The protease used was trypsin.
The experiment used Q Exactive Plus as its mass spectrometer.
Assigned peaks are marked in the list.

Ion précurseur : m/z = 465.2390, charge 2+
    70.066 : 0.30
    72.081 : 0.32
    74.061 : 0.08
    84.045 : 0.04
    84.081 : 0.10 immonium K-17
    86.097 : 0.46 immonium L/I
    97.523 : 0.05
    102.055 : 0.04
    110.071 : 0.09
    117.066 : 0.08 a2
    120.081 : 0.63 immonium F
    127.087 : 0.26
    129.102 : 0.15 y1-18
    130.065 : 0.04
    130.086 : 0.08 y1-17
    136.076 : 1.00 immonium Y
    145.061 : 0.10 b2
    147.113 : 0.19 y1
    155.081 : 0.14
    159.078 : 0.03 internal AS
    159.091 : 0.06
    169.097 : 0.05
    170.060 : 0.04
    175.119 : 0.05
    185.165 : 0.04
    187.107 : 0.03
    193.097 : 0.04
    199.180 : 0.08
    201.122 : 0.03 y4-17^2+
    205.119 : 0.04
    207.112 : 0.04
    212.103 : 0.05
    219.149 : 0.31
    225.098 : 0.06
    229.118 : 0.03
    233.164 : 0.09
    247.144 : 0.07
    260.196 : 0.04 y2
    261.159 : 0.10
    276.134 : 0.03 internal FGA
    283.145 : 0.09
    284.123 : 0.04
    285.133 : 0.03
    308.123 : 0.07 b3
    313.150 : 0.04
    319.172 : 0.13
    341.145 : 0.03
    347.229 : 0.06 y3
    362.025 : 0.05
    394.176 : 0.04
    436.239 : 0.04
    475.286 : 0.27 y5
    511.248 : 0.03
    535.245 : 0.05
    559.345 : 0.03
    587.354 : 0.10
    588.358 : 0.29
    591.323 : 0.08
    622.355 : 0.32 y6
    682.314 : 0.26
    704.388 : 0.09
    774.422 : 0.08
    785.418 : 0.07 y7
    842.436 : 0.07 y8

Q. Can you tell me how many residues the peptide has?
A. 9 residues in total.

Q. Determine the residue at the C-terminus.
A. Lysine [K].

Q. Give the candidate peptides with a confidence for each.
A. SGYFGASIK
Conf.: almost certain

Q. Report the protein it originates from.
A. Xyloglucan endotransglucosylase/hydrolase protein 31 (XTH31, P93046), residues 79 to 87; number of other genes with the same peptide: 2.

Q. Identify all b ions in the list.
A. b2 and b3.

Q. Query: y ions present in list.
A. y1, y2, y3, y5, y6, y7 and y8.